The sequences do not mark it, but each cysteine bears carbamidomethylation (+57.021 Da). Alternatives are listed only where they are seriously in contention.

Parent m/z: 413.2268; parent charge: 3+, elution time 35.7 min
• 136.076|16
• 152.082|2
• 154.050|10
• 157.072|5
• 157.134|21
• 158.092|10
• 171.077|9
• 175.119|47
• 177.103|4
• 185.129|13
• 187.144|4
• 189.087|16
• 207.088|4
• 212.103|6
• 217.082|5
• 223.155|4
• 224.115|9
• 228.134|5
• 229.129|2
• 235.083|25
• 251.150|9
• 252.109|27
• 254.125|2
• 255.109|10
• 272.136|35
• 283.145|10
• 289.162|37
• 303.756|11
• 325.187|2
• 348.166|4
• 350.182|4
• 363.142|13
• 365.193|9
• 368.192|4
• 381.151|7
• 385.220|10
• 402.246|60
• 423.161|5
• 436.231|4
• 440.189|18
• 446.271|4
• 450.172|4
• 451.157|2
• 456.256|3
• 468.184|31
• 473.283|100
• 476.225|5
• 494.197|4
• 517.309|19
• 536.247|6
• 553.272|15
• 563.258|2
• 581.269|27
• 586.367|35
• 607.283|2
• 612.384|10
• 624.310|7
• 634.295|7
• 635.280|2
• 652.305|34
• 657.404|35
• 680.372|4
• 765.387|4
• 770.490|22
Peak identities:
157.134 internal LA-CO
158.092 y1-NH3
175.119 y1
185.129 internal LA
189.087 a2
217.082 b2
223.155 internal HL-CO
224.115 internal NH-CO
228.134 internal LN
251.150 internal HL
252.109 internal NH
272.136 y2-NH3
289.162 y2
363.142 internal ENH-H2O
365.193 internal NHL
381.151 internal ENH
385.220 y3-NH3
402.246 y3
436.231 internal NHLA
440.189 a4
450.172 b4-H2O
451.157 b4-NH3
456.256 y4-NH3
468.184 b4
473.283 y4
553.272 a5
563.258 b5-H2O
581.269 b5
586.367 y5
624.310 a6
634.295 b6-H2O
635.280 b6-NH3
652.305 b6
657.404 y6
765.387 b7
770.490 y7
Plausible peptides: {"SENHLALALNR": "99%"}
Chemical formula: C52H88N18O17
Mass error: +0.9 ppm
Share of listed intensity explained: 78%
Bonds covered: 8 of 10
Organism: Equus caballus
Neutral mass: 1236.659 Da
Cleavage: one end was not made by the enzyme
Order taken from the database: S1-E2, N3-H4

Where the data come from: Source organism: Equus caballus. Digested with trypsin. Which instrument? Q Exactive HF.